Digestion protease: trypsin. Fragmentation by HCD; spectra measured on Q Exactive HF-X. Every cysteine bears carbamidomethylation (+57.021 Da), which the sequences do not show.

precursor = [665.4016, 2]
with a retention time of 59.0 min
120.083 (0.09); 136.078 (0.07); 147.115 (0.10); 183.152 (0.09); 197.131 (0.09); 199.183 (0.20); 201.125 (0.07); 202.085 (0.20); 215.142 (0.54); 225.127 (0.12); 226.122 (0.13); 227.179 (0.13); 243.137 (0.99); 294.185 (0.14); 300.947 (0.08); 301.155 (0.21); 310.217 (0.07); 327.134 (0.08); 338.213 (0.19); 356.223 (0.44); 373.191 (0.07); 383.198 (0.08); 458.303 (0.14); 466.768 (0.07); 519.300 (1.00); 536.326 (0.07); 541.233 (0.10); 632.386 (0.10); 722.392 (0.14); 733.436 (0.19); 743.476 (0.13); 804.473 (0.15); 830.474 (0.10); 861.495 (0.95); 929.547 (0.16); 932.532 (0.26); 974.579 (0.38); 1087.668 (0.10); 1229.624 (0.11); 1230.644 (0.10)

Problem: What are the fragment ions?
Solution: 120.083 [imm(F)], 147.115 [y1], 199.183 [int. LL-28], 215.142 [a2], 225.127 [b2-18], 226.122 [int. PQ], 227.179 [int. LL], 243.137 [b2], 294.185 [y2], 338.213 [b3-18], 356.223 [b3], 373.191 [int. PQF], 519.300 [y4], 632.386 [y5], 733.436 [y6], 804.473 [y7], 861.495 [y8], 974.579 [y9], 1087.668 [y10]

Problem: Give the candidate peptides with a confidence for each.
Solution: ELLLGATLPQFK
Estimated probability: 99%

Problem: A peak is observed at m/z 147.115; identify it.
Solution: m/z 147.115: y1, the last residue (K), charge 1+.

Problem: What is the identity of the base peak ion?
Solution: The annotation at m/z 519.300 is y4, which stands for the last 4 residues (PQFK), charge 1+.

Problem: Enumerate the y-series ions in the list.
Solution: y1, y2, y4, y5, y6, y7, y8, y9 and y10.

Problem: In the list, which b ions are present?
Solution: b2 and b3.